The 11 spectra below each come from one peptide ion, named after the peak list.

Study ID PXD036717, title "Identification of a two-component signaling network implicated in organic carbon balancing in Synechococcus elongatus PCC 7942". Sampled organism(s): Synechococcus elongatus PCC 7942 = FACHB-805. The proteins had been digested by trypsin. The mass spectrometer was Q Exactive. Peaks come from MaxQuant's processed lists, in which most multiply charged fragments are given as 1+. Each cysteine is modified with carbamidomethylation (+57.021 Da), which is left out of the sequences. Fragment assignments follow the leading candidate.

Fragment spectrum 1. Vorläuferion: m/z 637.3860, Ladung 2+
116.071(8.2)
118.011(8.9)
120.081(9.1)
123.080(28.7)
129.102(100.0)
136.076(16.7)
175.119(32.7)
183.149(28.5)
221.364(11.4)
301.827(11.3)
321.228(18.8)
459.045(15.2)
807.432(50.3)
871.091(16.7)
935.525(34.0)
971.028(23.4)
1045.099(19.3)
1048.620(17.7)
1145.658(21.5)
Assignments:
175.12 y1
807.43 y7
935.53 y8
1048.62 y9
1145.66 y10
321.23 b3-H2O
120.08 Imm-F
Leading candidate: KPLKVEGFLSR (secure)
Elemental formula: C59H100N16O15
Organism: Synechococcus elongatus

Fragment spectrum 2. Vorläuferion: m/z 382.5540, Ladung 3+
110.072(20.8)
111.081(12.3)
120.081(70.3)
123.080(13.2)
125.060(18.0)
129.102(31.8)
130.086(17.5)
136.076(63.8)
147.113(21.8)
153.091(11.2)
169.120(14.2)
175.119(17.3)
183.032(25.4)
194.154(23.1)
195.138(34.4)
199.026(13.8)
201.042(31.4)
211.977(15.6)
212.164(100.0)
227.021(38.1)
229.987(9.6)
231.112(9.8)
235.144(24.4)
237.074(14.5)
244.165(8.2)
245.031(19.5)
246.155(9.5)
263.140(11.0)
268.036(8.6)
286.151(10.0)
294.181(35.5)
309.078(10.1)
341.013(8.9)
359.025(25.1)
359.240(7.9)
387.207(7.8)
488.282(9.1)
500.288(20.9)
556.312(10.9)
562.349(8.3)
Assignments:
147.11 y1
294.18 y2
556.31 y4
129.10 y1-H2O
130.09 y1-NH3
153.09 b3-H2O^2
110.07 Imm-H
120.08 Imm-F
136.08 Imm-Y
Leading candidate: HKGPGIYVFK (probable)
Elemental formula: C56H84N14O12
Organism: Synechococcus elongatus

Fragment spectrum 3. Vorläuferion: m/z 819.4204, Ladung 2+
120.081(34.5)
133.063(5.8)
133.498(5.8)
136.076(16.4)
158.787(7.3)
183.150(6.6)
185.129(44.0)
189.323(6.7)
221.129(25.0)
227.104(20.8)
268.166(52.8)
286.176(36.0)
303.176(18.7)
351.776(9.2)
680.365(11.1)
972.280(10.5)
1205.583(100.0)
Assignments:
303.18 y2
680.37 y5
1205.58 y10
185.13 b2
286.18 b3
268.17 b3-H2O
227.10 int. PE
120.08 Imm-F
136.08 Imm-Y
Leading candidate: IATFPENANYTIQR (probable)
Elemental formula: C73H112N20O23
Organism: Synechococcus elongatus

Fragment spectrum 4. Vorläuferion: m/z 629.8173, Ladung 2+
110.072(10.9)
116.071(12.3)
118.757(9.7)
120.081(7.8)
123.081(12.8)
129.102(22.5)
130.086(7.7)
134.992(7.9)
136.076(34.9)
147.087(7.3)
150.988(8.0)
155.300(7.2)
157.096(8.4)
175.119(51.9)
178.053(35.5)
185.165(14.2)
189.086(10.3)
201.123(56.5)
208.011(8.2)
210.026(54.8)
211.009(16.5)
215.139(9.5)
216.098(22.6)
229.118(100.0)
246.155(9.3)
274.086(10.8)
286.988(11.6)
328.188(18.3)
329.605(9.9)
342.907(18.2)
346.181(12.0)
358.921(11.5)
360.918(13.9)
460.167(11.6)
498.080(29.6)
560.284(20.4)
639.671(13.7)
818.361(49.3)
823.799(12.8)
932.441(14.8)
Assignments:
818.36 y7
229.12 b2
328.19 b3
201.12 a2
Leading candidate: VEVLEQDRPSS (probable)
Elemental formula: C52H87N15O21
Organism: Synechococcus elongatus

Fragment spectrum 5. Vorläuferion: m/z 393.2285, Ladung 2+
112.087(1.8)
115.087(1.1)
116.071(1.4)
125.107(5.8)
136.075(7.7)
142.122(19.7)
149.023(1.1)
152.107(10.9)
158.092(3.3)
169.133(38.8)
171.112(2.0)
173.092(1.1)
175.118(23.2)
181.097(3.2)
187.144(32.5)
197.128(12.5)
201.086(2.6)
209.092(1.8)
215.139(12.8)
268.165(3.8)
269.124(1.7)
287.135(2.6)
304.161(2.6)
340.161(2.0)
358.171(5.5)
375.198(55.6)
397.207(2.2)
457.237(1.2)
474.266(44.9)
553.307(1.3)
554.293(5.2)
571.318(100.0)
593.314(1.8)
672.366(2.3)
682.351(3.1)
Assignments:
175.12 y1
304.16 y2
375.20 y3
474.27 y4
571.32 y5
672.37 y6
215.14 b2
158.09 y1-NH3
287.14 y2-NH3
358.17 y3-NH3
457.24 y4-NH3
553.31 y5-H2O
554.29 y5-NH3
197.13 b2-H2O
187.14 a2
171.11 int. VA
173.09 int. AE-CO
201.09 int. AE
268.17 int. PVA
397.21 int. PVAE
112.09 Imm-R-NH3
Leading candidate: LTPVAER (secure)
Elemental formula: C34H60N10O11

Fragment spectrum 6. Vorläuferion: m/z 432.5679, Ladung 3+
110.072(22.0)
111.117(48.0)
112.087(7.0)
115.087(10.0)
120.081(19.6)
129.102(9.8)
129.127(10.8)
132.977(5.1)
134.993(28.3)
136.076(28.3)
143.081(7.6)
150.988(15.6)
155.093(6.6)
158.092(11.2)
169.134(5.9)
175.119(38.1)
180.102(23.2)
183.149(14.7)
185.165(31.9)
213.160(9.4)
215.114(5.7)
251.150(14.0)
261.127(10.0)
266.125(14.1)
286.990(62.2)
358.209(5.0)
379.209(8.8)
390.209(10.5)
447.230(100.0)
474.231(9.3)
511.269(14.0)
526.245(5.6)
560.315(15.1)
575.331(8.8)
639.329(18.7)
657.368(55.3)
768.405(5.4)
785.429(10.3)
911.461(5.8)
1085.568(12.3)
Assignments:
175.12 y1
390.21 y4
447.23 y5
560.32 y6
657.37 y7
785.43 y8
261.13 b2
511.27 b4
639.33 b5
158.09 y1-NH3
215.11 y2-NH3
768.41 y8-NH3
575.33 b5-CH4SO
251.15 int. IH
266.13 int. HQ
379.21 int. IHQ
526.25 int. M[Oxidation]IHQ
110.07 Imm-H
112.09 Imm-R-NH3
Leading candidate: IM[Oxidation]IHQPLGGTGR (secure)
Elemental formula: C55H94N18O16S
Organism: Synechococcus elongatus

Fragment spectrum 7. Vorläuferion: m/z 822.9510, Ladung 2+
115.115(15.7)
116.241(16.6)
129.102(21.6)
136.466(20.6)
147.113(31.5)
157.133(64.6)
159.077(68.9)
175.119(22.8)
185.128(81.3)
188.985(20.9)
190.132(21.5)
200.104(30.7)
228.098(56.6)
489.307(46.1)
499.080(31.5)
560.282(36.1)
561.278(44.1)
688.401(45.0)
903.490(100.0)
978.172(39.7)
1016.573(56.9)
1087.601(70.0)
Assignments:
147.11 y1
489.31 y4
688.40 y6
903.49 y8
1016.57 y9
1087.60 y10
185.13 b2
129.10 y1-H2O
157.13 a2
159.08 int. AS
200.10 int. AQ
Leading candidate: LASSAQALSQAQTQLK (probable)
Elemental formula: C69H121N21O25
Organism: Synechococcus elongatus

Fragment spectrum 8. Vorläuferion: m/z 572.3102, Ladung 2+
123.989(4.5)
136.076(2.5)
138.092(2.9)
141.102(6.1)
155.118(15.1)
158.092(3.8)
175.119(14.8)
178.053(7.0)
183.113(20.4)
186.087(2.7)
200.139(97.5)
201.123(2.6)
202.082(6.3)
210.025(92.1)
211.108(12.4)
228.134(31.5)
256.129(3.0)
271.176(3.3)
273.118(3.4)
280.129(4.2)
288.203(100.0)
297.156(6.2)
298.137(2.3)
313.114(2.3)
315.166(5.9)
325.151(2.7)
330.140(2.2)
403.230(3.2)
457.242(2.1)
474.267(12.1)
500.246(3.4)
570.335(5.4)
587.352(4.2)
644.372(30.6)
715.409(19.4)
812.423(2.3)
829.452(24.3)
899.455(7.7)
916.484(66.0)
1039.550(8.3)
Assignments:
175.12 y1
288.20 y2
403.23 y3
474.27 y4
587.35 y5
644.37 y6
715.41 y7
829.45 y8
916.48 y9
228.13 b2
315.17 b3
500.25 b5
158.09 y1-NH3
271.18 y2-NH3
457.24 y4-NH3
812.42 y8-NH3
899.46 y9-NH3
211.11 b2-NH3
297.16 b3-H2O
298.14 b3-NH3
200.14 a2
183.11 int. LS-H2O
186.09 int. NA
201.12 int. LS
202.08 int. SN
273.12 int. SNA
330.14 int. SNAG
Leading candidate: NLSNAGIADIR (secure)
Elemental formula: C47H82N16O17
Organism: Synechococcus elongatus

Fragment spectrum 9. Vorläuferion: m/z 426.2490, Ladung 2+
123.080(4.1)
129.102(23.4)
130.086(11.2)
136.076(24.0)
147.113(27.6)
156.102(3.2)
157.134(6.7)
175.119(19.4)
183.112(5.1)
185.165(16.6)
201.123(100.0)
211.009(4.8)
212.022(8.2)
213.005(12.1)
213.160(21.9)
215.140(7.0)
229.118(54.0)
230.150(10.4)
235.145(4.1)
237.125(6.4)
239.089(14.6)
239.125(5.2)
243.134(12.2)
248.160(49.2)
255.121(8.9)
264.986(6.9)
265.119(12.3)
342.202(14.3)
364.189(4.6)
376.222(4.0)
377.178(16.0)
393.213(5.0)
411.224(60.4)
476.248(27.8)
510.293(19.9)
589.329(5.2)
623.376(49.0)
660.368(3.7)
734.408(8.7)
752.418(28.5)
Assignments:
147.11 y1
248.16 y2
411.22 y3
510.29 y4
623.38 y5
752.42 y6
229.12 b2
342.20 b3
129.10 y1-H2O
130.09 y1-NH3
230.15 y2-H2O
393.21 y3-H2O
734.41 y6-H2O
201.12 a2
185.17 int. LV-CO
213.16 int. LV
215.14 int. EL-CO
237.13 int. YT-CO
243.13 int. EL
265.12 int. YT
364.19 int. VYT
376.22 int. LVY
136.08 Imm-Y
Leading candidate: VELVYTK (secure)
Elemental formula: C40H66N8O12

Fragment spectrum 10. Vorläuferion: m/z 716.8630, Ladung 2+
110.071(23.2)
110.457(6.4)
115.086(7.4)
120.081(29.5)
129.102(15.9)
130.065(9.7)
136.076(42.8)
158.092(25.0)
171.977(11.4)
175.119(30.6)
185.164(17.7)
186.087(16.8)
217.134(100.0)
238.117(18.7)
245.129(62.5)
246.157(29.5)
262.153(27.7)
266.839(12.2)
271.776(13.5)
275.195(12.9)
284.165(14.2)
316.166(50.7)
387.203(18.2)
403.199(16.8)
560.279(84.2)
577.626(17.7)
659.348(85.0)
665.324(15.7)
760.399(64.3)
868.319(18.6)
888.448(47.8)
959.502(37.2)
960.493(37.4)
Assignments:
175.12 y1
246.16 y2
659.35 y7
760.40 y8
888.45 y9
959.50 y10
403.20 b4
158.09 y1-NH3
238.12 b3-H2O
316.17 int. PFA
387.20 int. PFAA
120.08 Imm-F
Leading candidate: GTPFAAQTAAEAAAR (secure)
Elemental formula: C61H97N19O21
Organism: Synechococcus elongatus

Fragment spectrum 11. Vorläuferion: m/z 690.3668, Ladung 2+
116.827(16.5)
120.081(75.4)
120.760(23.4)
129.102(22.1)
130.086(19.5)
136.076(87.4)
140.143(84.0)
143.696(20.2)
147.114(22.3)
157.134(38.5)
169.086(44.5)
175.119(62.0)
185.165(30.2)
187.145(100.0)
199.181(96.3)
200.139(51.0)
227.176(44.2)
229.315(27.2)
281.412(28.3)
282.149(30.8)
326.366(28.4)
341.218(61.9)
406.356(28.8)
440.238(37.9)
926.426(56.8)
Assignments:
175.12 y1
440.24 y3
926.43 y7
227.18 b2
341.22 b3
199.18 a2
Leading candidate: LLNLDEELHQR (secure)
Elemental formula: C59H98N18O20